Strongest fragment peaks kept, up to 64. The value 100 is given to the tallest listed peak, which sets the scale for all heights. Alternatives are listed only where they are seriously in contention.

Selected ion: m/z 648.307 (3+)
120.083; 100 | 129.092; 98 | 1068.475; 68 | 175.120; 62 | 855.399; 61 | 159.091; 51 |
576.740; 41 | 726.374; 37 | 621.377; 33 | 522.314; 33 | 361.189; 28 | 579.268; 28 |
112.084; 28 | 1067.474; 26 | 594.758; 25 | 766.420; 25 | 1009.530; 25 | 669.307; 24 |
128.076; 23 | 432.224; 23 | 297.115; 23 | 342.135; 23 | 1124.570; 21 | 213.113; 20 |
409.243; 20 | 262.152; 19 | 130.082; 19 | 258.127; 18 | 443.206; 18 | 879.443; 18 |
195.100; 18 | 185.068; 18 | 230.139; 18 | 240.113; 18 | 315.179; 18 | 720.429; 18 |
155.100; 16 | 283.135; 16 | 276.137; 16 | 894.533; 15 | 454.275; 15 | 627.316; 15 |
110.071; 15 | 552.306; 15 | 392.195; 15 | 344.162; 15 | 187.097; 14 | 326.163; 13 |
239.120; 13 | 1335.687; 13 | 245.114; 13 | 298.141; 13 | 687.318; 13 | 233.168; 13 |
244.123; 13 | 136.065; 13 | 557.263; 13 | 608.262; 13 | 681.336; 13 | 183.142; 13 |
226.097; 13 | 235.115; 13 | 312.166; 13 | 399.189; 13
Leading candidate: QQGFWTKPDEFFAGER 90%
Modifications: none
Elemental formula: C90H123N23O26
Share of listed intensity explained: 32%
Bonds covered: 6 of 15
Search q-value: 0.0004
Observed mass: 1941.899 Da
Assignments: 175.120 is y1+ +R | 361.189 is y3+ +GE | 432.224 is y4+ +A | 726.374 is y6+ +FF | 855.399 is y7+ +E | 1067.474 is y9+ +PD | 344.162 is y3-NH3+ | 239.120 is b2-H2O+ | 297.115 is b3-NH3+ | 443.206 is b4-H2O+ | 276.137 is int FAG | 342.135 is int PDE | 120.083 is F immonium | 159.091 is W immonium

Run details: The sample was taken from Corynebacterium glutamicum ATCC 13032. Sample details: strain: ATCC 13032; genotype: wild type; material: cells; medium: glucose minimal medium; time: late exponential phase; treatment: regular iron; dose: 36 µM iron. Proteolysis: trypsin. These spectra were measured on TripleTOF 6600.